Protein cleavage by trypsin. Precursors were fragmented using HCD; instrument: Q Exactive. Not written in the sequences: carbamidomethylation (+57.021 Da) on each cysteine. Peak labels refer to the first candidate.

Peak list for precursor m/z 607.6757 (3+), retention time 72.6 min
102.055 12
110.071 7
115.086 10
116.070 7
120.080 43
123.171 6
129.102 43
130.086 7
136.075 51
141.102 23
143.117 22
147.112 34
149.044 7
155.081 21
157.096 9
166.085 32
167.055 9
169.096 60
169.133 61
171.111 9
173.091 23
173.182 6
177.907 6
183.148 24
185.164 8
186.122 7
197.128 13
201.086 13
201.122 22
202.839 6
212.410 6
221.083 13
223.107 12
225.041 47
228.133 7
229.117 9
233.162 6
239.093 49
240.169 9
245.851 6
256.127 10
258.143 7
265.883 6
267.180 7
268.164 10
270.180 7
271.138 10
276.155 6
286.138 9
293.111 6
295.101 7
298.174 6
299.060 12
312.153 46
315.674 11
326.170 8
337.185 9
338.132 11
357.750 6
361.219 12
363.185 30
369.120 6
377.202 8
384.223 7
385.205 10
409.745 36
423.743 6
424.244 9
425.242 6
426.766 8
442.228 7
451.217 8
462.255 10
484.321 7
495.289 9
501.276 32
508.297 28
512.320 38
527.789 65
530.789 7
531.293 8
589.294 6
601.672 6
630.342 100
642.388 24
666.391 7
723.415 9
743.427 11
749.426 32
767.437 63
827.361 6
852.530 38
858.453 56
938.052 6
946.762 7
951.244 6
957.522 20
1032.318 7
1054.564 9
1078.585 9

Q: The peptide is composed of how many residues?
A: Peptide length = 18 residues.

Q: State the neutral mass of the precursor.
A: With 1.00728 as the proton mass, (m/z − 1.00728) × 3 = 1820.005 Da.

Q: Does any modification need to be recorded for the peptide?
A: None to report.

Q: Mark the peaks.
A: {"y1+": 147.112, "y2+": 276.155, "y3+": 363.185, "y4+": 462.255, "y6+": 630.342, "y6++": 315.674, "y7+": 743.427, "y8+": 858.453, "y9+": 957.522, "y10+": 1054.564, "y10++": 527.789, "b2+": 186.122, "b5+": 512.320, "b7+": 666.391, "b8+": 767.437, "b8++": 384.223, "b11+": 1078.585, "y1-H2O+": 129.102, "y1-NH3+": 130.086, "y2-H2O+": 258.143, "y3-H2O++": 173.091, "b2-NH3+": 169.096, "b3-H2O+": 267.180, "b3-NH3+": 268.164, "b5-NH3+": 495.289, "b8-H2O+": 749.426, "b9-H2O++": 423.743, "b11-H2O++": 530.789, "a5+": 484.321, "precursor-H2O+++": 601.672, "int. PGT": 256.127, "int. GVN": 271.138, "int. TPV": 298.174, "int. PVD": 312.153, "int. DLP": 326.170, "immonium E": 102.055, "b11-H2O++ isotope": 531.293}

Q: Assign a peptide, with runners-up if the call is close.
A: KGVNLPGTPVDLPAVSEK [almost certain]

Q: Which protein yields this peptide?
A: Pyruvate kinase (Bma-pyk-1, A0A0K0JAY7), residues 232 to 249.

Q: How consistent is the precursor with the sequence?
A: With a calculated m/z of 607.6754, the error comes to +0.5 ppm.

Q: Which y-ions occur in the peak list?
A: y1, y2, y3, y4, y6, y7, y8, y9 and y10.

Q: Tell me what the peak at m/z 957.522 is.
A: m/z 957.522 is due to y9+, that is, the last 9 residues (VDLPAVSEK), charge 1+.